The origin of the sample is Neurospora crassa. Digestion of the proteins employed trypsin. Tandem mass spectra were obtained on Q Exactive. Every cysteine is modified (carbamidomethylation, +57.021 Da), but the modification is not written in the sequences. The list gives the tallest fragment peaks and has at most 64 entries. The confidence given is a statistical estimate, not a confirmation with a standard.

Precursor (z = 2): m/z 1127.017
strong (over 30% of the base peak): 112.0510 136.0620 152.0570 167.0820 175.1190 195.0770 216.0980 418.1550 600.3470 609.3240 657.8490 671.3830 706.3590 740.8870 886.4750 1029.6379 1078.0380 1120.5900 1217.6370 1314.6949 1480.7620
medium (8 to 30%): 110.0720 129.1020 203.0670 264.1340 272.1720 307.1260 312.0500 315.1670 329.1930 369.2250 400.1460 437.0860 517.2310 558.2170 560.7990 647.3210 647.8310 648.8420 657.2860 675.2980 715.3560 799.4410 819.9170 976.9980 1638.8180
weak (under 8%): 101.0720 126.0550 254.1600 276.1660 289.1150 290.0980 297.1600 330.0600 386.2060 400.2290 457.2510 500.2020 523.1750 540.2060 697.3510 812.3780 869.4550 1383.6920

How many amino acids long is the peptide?
It has 22 residues.

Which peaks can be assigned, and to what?
175.12 (y1); 276.17 (y2); 600.35 (y6); 671.38 (y7); 799.44 (y8); 886.48 (y9); 1120.59 (y11); 560.80 (y11++); 1217.64 (y12); 609.32 (y12++); 1314.69 (y13); 657.85 (y13++); 203.07 (b2); 290.10 (b3); 418.16 (b4); 517.23 (b5); 675.30 (b7); 869.46 (y9-NH3); 648.84 (y13-H2O++); 1480.76 (y15-H3PO4); 740.89 (y15-H3PO4++); 1638.82 (y17-H3PO4); 819.92 (y17-H3PO4++); 977.00 (y20-H3PO4++); 400.15 (b4-H2O); 500.20 (b5-NH3); 657.29 (b7-H2O); 1078.04 (prec-H3PO4++); 216.10 (int. SQ); 315.17 (int. SQV); 386.21 (int. QVSA); 101.07 (imm(Q)); 110.07 (imm(H))

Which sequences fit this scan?
SDSQVSAPS(ph)PPPHSQAPGGLTR
Est. probability: 0.99